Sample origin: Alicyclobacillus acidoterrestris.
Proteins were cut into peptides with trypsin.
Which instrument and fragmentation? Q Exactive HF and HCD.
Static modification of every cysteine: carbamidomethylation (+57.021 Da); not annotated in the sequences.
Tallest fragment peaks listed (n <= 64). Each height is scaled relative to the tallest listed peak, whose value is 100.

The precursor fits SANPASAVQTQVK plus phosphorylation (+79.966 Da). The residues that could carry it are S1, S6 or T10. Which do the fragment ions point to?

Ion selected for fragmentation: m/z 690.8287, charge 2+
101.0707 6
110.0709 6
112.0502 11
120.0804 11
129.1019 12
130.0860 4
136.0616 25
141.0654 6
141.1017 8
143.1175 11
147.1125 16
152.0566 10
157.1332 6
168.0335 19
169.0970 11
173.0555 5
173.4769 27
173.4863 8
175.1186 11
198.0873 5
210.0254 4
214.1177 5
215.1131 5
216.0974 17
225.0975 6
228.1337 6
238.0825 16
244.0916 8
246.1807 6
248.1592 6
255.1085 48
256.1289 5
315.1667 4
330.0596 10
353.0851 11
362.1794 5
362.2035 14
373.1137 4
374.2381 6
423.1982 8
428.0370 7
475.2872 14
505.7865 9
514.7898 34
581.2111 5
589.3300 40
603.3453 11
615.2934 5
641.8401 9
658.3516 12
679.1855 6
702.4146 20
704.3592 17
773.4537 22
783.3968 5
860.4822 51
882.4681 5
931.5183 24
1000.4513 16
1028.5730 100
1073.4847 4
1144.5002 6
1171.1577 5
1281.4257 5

The fragment evidence, y10++ at 514.7898, y8 at 860.4822 and y10 at 1028.5730, agrees with S1 but not with S6. Take y10++ at 514.7898, y8 at 860.4822 and y10 at 1028.5730: this evidence fits S1 and not T10. The modified site is S1, giving S[+79.9663]ANPASAVQTQVK.

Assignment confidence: firm
Ions assigned: imm. Q at 101.0707; y1-H2O at 129.1019; y1-NH3 at 130.0860; b2-H3PO4 at 141.0654; int PA-CO at 141.1017; y1 at 147.1125; int PA at 169.0970; int VQ at 228.1337; y2 at 246.1807; b3-H3PO4 at 255.1085; int PAS at 256.1289; b3 at 353.0851; y3 at 374.2381; b5-H3PO4 at 423.1982; y4 at 475.2872; y10-H2O++ at 505.7865; y10++ at 514.7898; y5 at 603.3453; p-H3PO4++ at 641.8401; y6 at 702.4146; y7 at 773.4537; y8 at 860.4822; y9 at 931.5183; y10 at 1028.5730